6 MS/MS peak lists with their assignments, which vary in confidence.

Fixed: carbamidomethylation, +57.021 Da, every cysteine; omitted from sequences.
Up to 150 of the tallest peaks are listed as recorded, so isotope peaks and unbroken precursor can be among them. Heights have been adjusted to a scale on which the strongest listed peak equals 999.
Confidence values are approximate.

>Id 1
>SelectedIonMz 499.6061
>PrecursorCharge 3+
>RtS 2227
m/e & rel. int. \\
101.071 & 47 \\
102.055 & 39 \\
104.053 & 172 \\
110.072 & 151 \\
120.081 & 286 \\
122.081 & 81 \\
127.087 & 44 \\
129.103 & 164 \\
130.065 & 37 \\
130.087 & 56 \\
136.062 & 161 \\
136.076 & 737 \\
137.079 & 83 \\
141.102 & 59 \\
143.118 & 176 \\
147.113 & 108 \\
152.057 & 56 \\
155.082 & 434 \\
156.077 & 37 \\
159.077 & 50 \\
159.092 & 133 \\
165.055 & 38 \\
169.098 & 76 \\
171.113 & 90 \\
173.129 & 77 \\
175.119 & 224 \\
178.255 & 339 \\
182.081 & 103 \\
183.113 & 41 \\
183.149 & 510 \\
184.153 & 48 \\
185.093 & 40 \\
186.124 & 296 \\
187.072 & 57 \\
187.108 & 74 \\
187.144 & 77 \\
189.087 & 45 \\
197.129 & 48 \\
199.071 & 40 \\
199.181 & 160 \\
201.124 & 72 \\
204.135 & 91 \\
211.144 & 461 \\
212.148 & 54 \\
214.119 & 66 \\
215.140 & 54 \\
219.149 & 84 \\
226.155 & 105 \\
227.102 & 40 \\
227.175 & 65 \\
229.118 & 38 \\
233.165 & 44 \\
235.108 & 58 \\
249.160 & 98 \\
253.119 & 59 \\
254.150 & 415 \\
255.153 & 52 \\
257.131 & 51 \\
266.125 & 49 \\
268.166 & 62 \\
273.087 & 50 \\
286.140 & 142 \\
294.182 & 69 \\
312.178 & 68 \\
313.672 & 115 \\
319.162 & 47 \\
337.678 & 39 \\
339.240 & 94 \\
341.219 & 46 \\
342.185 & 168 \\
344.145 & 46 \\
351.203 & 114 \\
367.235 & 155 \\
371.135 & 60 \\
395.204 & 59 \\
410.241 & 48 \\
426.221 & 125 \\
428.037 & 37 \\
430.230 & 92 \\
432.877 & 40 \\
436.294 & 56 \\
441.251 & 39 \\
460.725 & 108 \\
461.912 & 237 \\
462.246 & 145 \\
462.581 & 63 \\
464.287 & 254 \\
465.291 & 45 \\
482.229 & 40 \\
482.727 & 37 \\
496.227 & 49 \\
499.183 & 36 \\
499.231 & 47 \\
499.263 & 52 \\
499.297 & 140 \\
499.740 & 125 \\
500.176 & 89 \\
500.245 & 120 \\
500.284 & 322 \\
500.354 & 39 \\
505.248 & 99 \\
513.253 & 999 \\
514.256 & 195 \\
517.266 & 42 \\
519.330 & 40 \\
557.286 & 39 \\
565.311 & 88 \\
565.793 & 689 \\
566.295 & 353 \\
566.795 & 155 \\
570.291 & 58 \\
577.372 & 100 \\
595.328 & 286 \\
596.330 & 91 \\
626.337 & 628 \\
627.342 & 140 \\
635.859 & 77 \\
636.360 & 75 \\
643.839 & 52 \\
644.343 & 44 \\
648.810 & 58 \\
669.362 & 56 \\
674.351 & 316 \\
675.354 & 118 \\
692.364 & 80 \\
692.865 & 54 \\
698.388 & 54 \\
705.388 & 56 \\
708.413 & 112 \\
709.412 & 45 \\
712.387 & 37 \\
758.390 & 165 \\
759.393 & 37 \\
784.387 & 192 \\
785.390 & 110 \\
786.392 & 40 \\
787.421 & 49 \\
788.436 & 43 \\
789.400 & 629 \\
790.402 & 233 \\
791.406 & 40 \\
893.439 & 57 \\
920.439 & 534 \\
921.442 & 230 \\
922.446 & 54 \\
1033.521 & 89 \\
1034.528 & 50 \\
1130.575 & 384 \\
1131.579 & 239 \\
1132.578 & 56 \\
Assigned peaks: y1 +R (175.119), y2 +H (312.178), y3 +N (426.221), y4 +S (513.253), y4^2 (257.131), y5 +I (626.337), y5^2 (313.672), y6 +Y (789.400), y6^2 (395.204), y7 +M (920.439), y7^2 (460.725), y8 +I (1033.521), y8^2 (517.266), y9 +P (1130.575), y9^2 (565.793), y11^2 +GV (643.839), y12^2 +P (692.364), y12^3 (461.912), b2 +IP (211.144), b3 +G (268.166), b4 +V (367.235), b5 +P (464.287), b6 +I (577.372), b7 +M (708.413), y4-17 (496.227), a2 (183.149), a4 (339.240), a5 (436.294), internal-PG-28 (127.087), internal-PG (155.082), internal-IS-28 (173.129), internal-IS-18 (183.113), internal-VP (197.129), internal-IS (201.124), internal-PGV (254.150), internal-PIM (342.185), internal-PGVP (351.203), internal-VPIM (441.251), internal-PIMY (505.248), internal-PGVPIM (595.328), Imm-M (104.053), Imm-H (110.072), Imm-Y (136.076), Imm-Y iso1 (137.079), a2 iso1 (184.153), b2 iso1 (212.148), internal-PGV iso1 (255.153), y12^3 iso1 (462.246), y12^3 iso2 (462.581), b5 iso1 (465.291), y4 iso1 (514.256), y9^2 iso1 (566.295), y9^2 iso2 (566.795), internal-PGVPIM iso1 (596.330), y5 iso1 (627.342), y11^2 iso1 (644.343), y12^2 iso1 (692.865), b7 iso1 (709.412), y6 iso1 (790.402), y6 iso2 (791.406), y7 iso1 (921.442), y7 iso2 (922.446), y8 iso1 (1034.528), y9 iso1 (1131.579), y9 iso2 (1132.578)
Candidate: IPGVPIMYISNHR 99%
Intensity explained: 63%

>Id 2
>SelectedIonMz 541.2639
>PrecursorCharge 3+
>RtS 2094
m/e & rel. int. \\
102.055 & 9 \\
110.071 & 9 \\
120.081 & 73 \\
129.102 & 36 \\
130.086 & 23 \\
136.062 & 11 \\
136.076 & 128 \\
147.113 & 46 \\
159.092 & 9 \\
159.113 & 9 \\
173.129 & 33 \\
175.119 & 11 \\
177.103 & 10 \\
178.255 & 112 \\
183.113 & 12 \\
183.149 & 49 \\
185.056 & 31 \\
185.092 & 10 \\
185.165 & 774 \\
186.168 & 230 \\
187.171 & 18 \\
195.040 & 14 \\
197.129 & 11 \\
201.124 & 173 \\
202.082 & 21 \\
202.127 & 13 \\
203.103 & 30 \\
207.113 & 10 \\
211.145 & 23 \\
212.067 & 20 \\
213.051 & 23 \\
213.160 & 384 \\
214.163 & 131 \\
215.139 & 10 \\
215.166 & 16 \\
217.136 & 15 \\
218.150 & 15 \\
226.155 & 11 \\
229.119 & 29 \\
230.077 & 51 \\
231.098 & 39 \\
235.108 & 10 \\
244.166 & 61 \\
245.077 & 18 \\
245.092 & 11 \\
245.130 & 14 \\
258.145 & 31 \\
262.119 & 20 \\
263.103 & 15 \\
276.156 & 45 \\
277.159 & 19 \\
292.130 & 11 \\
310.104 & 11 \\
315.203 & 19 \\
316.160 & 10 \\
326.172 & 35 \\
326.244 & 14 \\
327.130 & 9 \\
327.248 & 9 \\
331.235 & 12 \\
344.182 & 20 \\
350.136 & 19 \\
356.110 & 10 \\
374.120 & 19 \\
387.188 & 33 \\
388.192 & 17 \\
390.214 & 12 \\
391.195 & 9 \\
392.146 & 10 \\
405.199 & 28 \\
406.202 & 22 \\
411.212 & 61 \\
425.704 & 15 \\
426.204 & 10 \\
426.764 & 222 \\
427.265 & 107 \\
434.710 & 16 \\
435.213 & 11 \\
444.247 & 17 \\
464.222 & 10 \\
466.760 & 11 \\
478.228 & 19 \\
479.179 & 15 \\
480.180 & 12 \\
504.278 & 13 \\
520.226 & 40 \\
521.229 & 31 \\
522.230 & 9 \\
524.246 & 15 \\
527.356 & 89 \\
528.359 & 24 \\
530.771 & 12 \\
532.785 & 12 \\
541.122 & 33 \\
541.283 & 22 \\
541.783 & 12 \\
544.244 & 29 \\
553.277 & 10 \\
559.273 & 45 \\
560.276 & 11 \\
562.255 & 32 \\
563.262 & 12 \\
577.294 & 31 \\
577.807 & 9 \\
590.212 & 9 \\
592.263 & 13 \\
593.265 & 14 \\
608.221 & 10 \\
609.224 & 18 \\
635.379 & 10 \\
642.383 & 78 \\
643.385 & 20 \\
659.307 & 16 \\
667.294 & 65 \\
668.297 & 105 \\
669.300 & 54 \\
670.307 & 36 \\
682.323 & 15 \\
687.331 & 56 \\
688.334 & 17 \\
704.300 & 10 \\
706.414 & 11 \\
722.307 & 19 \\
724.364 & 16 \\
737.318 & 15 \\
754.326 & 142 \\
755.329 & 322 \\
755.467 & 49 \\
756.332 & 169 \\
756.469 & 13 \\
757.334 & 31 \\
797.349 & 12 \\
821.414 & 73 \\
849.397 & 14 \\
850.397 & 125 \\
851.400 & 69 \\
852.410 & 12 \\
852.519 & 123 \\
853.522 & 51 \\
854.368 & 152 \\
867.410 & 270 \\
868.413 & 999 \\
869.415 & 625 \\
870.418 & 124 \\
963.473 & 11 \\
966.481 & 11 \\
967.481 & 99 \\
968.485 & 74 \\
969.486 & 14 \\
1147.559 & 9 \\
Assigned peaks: y1 +K (147.113), y2 +P (244.166), y3 +A (315.203), y4 +E (444.247), y5 +D (559.273), y6 +Q (687.331), y7 +Y (850.397), y7^2 (425.704), y8 +L (963.473), y9^2 +P (530.771), y10 +S (1147.559), b2 +TE (231.098), b3 +I (344.182), b5 +MS (562.255), b6 +P (659.307), y1-18 (129.102), y1-17 (130.086), y2-18 (226.155), b3-18 (326.172), b5-18 (544.244), a2 (203.103), Imm-E (102.055), Imm-Y (136.076), y7^2 iso1 (426.204), y5 iso1 (560.276), b5 iso1 (563.262), y6 iso1 (688.334), y7 iso1 (851.400), y7 iso2 (852.410)
Candidate: TEIMSPLYQDEAPK 90%
Intensity explained: 11%

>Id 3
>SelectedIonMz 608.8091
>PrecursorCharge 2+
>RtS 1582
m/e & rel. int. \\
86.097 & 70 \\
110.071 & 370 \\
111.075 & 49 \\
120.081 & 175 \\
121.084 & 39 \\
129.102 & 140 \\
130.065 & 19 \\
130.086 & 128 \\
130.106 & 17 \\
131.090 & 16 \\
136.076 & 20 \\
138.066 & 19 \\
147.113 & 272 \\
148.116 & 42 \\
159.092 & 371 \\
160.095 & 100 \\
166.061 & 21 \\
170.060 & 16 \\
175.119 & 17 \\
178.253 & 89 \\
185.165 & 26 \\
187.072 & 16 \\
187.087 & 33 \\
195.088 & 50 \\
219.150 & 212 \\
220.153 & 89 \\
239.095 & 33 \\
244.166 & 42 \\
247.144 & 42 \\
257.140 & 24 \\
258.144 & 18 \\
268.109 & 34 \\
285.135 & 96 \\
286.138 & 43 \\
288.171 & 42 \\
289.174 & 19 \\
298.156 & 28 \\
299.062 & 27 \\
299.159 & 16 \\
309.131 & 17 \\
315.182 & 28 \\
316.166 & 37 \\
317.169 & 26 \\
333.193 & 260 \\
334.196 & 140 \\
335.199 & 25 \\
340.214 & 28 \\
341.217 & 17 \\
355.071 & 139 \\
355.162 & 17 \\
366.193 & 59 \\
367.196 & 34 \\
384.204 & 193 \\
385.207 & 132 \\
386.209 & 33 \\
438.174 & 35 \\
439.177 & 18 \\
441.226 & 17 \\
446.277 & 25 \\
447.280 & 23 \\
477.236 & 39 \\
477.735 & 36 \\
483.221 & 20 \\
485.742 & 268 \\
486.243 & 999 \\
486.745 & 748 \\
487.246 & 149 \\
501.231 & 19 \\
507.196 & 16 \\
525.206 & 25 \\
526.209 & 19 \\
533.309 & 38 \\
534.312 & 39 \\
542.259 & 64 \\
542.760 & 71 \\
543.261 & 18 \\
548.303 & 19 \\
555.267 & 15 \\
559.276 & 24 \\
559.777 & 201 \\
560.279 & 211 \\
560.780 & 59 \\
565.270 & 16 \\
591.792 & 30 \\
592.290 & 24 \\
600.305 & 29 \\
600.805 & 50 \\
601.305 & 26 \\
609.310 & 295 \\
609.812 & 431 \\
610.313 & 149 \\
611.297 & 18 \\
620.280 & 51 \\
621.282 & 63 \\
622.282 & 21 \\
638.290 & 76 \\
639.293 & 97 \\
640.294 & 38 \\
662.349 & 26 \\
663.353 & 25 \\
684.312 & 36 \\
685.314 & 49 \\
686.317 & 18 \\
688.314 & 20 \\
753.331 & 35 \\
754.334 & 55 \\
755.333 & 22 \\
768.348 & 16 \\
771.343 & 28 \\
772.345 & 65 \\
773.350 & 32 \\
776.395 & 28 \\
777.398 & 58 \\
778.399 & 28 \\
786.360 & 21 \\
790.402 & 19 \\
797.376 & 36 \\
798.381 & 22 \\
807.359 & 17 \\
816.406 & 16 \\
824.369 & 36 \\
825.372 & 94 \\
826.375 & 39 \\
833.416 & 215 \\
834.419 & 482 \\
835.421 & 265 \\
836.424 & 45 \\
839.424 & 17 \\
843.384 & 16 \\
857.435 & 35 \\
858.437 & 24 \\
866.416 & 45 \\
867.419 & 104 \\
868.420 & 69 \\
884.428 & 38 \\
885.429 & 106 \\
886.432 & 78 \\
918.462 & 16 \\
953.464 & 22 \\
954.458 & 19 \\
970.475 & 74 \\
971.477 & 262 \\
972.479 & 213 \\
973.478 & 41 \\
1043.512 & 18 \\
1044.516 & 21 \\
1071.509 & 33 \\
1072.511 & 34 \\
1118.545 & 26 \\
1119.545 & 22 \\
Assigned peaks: y1 +K (147.113), y2 +W (333.193), y3 +L (446.277), y4 +S (533.309), y5 +E (662.349), y6 +N (776.395), y7 +G (833.416), y8 +H (970.475), y8^2 (485.742), y9^2 +F (559.276), b2 +VF (247.144), b3 +H (384.204), b4 +G (441.226), b5 +N (555.267), b6 +E (684.312), b7 +S (771.343), b8 +L (884.428), y1-18 (129.102), y1-17 (130.086), y2-18 (315.182), y2-17 (316.166), b3-18 (366.193), b7-18 (753.331), b8-18 (866.416), a2 (219.150), internal-HGN (309.131), internal-HGNE (438.174), Imm-L/I (86.097), Imm-H (110.071), Imm-F (120.081), Imm-W (159.092), Imm-H iso1 (111.075), Imm-F iso1 (121.084), y1-18 iso1 (130.106), y1-17 iso1 (131.090), y1 iso1 (148.116), Imm-W iso1 (160.095), internal-HGNE iso1 (439.177)
Candidate: VFHGNESLWK 99%
Intensity explained: 30%

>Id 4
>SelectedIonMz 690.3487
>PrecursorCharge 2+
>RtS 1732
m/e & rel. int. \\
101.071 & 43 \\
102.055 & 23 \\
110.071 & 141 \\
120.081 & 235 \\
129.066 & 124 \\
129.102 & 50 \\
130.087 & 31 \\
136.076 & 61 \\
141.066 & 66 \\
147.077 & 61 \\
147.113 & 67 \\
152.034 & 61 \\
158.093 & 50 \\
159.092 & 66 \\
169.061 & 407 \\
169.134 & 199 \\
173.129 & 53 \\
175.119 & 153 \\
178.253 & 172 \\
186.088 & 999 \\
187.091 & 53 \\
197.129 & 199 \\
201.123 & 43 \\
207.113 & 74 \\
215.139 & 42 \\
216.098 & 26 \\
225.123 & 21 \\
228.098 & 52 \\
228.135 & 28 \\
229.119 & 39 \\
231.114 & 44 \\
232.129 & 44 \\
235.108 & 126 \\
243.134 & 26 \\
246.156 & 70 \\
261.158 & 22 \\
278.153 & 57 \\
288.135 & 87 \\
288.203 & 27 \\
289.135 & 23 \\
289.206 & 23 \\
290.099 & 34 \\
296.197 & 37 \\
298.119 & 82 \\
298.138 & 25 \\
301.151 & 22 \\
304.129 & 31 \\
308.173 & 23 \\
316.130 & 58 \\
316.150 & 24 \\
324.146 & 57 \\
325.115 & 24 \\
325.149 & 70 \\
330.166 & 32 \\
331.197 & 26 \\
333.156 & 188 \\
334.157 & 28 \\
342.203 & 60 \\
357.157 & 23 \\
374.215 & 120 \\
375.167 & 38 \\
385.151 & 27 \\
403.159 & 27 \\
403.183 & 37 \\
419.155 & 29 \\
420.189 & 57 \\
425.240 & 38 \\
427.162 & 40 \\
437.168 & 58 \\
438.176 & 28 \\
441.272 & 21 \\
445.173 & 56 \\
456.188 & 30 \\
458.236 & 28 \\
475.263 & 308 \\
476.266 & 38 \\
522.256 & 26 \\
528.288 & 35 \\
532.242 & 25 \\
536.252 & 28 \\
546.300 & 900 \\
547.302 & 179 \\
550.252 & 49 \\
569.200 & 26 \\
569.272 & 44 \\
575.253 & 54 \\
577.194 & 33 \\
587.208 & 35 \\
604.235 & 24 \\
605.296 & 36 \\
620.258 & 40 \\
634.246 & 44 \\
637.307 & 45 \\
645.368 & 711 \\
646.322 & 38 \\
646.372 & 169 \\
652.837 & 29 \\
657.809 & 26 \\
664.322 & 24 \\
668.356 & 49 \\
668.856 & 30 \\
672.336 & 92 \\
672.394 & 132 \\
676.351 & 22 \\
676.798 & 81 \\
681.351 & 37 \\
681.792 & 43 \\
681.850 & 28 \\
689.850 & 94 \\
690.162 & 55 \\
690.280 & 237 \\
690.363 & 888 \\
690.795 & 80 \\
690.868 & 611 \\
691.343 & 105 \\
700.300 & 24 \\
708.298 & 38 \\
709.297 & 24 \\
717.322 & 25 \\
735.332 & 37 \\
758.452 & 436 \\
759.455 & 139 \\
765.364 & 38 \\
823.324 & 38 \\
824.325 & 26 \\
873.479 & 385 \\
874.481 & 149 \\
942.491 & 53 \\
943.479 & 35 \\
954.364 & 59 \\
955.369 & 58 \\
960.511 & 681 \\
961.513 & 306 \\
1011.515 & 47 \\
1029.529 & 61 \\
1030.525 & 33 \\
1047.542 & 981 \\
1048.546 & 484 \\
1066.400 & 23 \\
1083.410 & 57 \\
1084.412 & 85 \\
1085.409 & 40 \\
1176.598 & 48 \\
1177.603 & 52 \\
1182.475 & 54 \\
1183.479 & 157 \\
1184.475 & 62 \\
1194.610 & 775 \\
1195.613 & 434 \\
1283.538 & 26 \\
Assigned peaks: y1 +R (175.119), y2 +A (246.156), y3 +Q (374.215), y4 +T (475.263), y5 +A (546.300), y6 +V (645.368), y7 +L (758.452), y8 +D (873.479), y9 +S (960.511), y10 +S (1047.542), y11 +F (1194.610), b2 +GQ (186.088), b3 +F (333.156), b4 +S (420.189), b7 +SDL (735.332), y4-17 (458.236), y5-18 (528.288), y9-17 (943.479), y10-18 (1029.529), y11-18 (1176.598), y12-18^2 (652.837), b2-17 (169.061), b3-17 (316.130), b4-17 (403.159), b6-18 (604.235), b7-18 (717.322), a2 (158.093), precursor-18^2 (681.351), internal-DL-28 (201.123), internal-FS-28 (207.113), internal-DL (229.119), internal-FS (235.108), internal-SSD (290.099), internal-SDL-18 (298.138), internal-ATQ (301.151), internal-SDL (316.150), internal-SSDL (403.183), internal-FSSD (437.168), Imm-Q (101.071), Imm-F (120.081), b2 iso1 (187.091), b3 iso1 (334.157), internal-FSSD iso1 (438.176), y4 iso1 (476.266), y5 iso1 (547.302), y6 iso1 (646.372), precursor-18^2 iso1 (681.850), y7 iso1 (759.455), y8 iso1 (874.481), y9 iso1 (961.513), y10-18 iso1 (1030.525), y10 iso1 (1048.546), y11-18 iso1 (1177.603), y11 iso1 (1195.613)
Candidate: GQFSSDLVATQAR 99%
Intensity explained: 61%

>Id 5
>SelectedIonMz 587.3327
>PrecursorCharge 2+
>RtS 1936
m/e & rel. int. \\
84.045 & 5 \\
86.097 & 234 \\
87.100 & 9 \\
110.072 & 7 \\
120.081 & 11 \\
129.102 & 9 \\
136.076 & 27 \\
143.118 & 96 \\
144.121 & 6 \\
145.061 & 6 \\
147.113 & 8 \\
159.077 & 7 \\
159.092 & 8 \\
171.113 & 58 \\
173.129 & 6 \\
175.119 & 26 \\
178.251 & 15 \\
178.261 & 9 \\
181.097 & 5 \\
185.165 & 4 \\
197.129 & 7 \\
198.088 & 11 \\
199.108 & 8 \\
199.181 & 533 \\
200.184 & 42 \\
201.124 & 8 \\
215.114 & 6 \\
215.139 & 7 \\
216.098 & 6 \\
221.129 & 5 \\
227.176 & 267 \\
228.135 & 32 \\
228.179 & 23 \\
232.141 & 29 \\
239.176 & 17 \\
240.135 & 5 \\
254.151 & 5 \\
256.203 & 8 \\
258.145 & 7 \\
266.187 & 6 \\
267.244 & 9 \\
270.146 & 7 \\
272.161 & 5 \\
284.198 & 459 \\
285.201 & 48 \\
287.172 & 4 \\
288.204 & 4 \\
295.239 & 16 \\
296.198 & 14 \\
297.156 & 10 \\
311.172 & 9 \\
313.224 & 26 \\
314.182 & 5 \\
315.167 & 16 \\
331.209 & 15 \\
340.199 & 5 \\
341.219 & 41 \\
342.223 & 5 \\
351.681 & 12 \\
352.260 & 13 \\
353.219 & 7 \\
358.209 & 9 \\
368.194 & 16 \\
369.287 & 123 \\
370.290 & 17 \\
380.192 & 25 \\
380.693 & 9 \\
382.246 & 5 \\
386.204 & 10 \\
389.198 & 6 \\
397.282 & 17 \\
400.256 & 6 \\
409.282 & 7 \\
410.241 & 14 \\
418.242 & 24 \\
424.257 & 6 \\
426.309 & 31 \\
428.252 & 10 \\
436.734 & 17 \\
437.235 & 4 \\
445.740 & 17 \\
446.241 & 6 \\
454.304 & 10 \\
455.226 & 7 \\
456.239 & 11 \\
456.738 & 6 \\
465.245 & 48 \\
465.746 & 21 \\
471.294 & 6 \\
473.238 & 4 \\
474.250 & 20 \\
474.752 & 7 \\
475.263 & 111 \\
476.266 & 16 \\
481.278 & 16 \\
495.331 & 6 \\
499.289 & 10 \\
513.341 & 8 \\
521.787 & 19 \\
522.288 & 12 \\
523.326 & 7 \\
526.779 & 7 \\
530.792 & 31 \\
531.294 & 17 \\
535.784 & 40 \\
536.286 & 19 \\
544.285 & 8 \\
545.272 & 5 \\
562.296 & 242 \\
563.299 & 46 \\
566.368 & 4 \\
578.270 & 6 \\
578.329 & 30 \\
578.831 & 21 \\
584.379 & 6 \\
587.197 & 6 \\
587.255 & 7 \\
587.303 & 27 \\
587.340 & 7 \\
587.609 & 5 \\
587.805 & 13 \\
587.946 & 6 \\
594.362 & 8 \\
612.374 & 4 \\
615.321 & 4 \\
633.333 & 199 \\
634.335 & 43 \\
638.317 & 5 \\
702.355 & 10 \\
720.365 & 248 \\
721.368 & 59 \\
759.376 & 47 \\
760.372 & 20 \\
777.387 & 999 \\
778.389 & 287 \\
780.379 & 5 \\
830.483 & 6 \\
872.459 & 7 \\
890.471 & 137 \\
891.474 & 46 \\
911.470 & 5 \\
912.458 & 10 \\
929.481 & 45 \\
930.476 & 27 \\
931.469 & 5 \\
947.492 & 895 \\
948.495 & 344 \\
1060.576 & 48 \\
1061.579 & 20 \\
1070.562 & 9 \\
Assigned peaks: y1 +R (175.119), y2 +G (232.141), y3 +V (331.209), y4 +S (418.242), y5 +G (475.263), y6 +S (562.296), y7 +A (633.333), y8 +S (720.365), y9 +G (777.387), y9^2 (389.198), y10 +L (890.471), y10^2 (445.740), y11 +G (947.492), y11^2 (474.250), y12 +L (1060.576), y12^2 (530.792), b2 +LL (227.176), b3 +G (284.198), b4 +L (397.282), b5 +G (454.304), b7 +SA (612.374), y2-17 (215.114), y3-17 (314.182), y6-18 (544.285), y6-17 (545.272), y7-18 (615.321), y8-18 (702.355), y8-18^2 (351.681), y9-18 (759.376), y9-18^2 (380.192), y10-18 (872.459), y10-18^2 (436.734), y11-18 (929.481), y11-18^2 (465.245), y12-18^2 (521.787), b3-18 (266.187), b6-18 (523.326), b7-18 (594.362), a2 (199.181), a3 (256.203), a4 (369.287), a5 (426.309), a7 (584.379), precursor-18^2 (578.329), internal-LG-28 (143.118), internal-GS (145.061), internal-SA (159.077), internal-LG (171.113), internal-GSA-18 (198.088), internal-GSA (216.098), internal-GLG (228.135), internal-LGS-18 (240.135), internal-LGS (258.145), internal-GLGS (315.167), internal-LGLG (341.219), Imm-L/I (86.097), Imm-L/I iso1 (87.100), internal-LG-28 iso1 (144.121), a2 iso1 (200.184), b2 iso1 (228.179), b3 iso1 (285.201), internal-LGLG iso1 (342.223), a4 iso1 (370.290), y9-18^2 iso1 (380.693), y10-18^2 iso1 (437.235), y10^2 iso1 (446.241), y11-18^2 iso1 (465.746), y11^2 iso1 (474.752), y5 iso1 (476.266), y12-18^2 iso1 (522.288), y12^2 iso1 (531.294), y6 iso1 (563.299), precursor-18^2 iso1 (578.831), y7 iso1 (634.335), y8 iso1 (721.368), y9 iso1 (778.389), y10 iso1 (891.474), y11-18 iso1 (930.476), y11 iso1 (948.495), y12 iso1 (1061.579)
Candidate: LLGLGSASGSVGR 99%
Intensity explained: 91%

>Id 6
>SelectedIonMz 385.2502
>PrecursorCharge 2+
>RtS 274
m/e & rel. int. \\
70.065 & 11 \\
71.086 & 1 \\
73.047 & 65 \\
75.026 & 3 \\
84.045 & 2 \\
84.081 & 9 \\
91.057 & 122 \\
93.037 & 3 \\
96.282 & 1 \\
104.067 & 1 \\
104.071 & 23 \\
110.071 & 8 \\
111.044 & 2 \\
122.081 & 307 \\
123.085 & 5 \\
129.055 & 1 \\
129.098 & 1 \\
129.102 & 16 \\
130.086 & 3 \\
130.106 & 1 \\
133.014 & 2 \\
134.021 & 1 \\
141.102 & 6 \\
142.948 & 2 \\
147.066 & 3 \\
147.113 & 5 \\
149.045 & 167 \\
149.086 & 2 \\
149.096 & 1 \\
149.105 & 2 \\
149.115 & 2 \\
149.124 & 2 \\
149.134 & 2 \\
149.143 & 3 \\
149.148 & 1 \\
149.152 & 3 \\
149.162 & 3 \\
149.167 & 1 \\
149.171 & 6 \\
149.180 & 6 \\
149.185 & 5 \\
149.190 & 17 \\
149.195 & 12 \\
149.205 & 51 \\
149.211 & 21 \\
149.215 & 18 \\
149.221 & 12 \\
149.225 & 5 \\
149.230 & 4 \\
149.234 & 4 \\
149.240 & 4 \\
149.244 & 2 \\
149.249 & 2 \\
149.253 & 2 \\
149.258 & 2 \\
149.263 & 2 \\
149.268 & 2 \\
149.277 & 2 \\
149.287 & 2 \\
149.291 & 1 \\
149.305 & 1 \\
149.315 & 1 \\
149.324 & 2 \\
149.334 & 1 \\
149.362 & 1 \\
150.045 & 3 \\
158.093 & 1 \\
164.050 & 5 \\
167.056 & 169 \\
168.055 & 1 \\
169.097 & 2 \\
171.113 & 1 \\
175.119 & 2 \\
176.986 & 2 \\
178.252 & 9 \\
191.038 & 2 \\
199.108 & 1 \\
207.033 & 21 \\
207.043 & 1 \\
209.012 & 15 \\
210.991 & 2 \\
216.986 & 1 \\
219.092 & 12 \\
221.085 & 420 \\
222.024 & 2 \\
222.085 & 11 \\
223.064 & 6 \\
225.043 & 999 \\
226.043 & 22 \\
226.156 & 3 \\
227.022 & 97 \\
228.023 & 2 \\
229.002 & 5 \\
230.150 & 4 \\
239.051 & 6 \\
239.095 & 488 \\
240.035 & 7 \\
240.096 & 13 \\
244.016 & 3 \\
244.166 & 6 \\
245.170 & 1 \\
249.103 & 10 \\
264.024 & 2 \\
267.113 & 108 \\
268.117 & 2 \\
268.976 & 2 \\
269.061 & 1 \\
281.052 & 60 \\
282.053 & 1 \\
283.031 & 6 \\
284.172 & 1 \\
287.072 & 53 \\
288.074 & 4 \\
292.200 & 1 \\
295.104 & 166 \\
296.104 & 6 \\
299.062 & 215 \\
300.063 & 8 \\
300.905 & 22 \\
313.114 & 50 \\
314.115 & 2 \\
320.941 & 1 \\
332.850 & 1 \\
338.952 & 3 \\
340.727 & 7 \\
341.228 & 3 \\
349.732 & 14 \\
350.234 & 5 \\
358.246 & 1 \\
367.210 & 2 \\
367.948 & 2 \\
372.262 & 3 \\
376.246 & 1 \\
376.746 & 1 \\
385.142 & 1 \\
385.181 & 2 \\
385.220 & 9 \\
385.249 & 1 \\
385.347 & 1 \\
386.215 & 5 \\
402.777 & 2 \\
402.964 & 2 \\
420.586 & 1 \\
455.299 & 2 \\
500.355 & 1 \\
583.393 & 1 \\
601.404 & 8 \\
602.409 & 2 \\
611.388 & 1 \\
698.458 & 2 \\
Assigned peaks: y1 +K (147.113), y2 +P (244.166), y3 +K (372.262), y4 +K (500.355), y5 +T (601.404), y6 +P (698.458), y6^2 (349.732), b2 +AP (169.097), y1-18 (129.102), y1-17 (130.086), y2-18 (226.156), y5-18 (583.393), y5-18^2 (292.200), y6-18^2 (340.727), a2 (141.102), precursor-18^2 (376.246), precursor^2 (385.249), Imm-P (70.065), Imm-K-17 (84.081), y1-18 iso1 (130.106), y2 iso1 (245.170), y6-18^2 iso1 (341.228), y6^2 iso1 (350.234), precursor-18^2 iso1 (376.746), y5 iso1 (602.409)
Candidate: APTKKPK 60%

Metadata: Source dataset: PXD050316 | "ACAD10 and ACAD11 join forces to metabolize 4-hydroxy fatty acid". The sample derives from Homo sapiens. The study examines how ACAD10 and ACAD11 metabolize 4-hydroxy fatty acids and how ACAD10 is internally cleaved during maturation. This dataset contains proteomic analysis of HA-tagged ACAD10 pulled down from HepG2 cells, used to map the internal cleavage site of ACAD10 by searching with trypsin or GluC (semi-specific) digestion settings. Conditions of this sample: material: cell lysate affinity pull-down; extract: anti-HA pull-down. Digestion was done with trypsin. Recorded with HCD fragmentation (instrument: Orbitrap Fusion Lumos).